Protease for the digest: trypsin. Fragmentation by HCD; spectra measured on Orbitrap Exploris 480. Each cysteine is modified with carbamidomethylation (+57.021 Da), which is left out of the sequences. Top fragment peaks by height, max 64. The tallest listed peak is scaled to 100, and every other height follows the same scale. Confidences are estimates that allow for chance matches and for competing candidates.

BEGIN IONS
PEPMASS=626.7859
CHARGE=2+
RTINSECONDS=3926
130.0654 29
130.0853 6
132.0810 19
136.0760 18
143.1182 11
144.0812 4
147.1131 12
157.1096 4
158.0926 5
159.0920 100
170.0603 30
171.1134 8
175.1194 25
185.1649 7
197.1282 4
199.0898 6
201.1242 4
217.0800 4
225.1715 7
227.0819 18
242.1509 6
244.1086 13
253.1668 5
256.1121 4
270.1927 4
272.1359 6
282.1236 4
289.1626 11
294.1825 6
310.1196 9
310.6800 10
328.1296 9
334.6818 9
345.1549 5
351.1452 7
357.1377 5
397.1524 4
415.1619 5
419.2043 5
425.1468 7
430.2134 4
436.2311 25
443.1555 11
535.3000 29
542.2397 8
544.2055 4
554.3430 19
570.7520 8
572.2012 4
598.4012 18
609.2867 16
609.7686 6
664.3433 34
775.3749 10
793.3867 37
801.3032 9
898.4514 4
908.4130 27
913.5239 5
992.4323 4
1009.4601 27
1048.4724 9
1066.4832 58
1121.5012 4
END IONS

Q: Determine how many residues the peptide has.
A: Length: 10 residues.

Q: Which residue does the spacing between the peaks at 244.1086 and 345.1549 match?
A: The observed gap, 101.0463, agrees with the residue mass of threonine (T), 101.0477.

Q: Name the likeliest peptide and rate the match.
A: WGTDEEVFNR
Chance of being right: 0.99

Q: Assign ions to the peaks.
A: 157.1096 = y(1)-H2O, 158.0926 = y(1)-NH3, 159.0920 = W immonium, 175.1194 = y(1), 244.1086 = b(2), 272.1359 = y(2)-NH3, 289.1626 = y(2), 345.1549 = b(3), 419.2043 = y(3)-NH3, 436.2311 = y(3), 535.3000 = y(4), 664.3433 = y(5), 775.3749 = y(6)-H2O, 793.3867 = y(6), 908.4130 = y(7), 992.4323 = y(8)-NH3, 1009.4601 = y(8), 1048.4724 = y(9)-H2O, 1066.4832 = y(9)

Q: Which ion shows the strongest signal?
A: m/z 159.0920, ion W immonium, the immonium ion of tryptophan.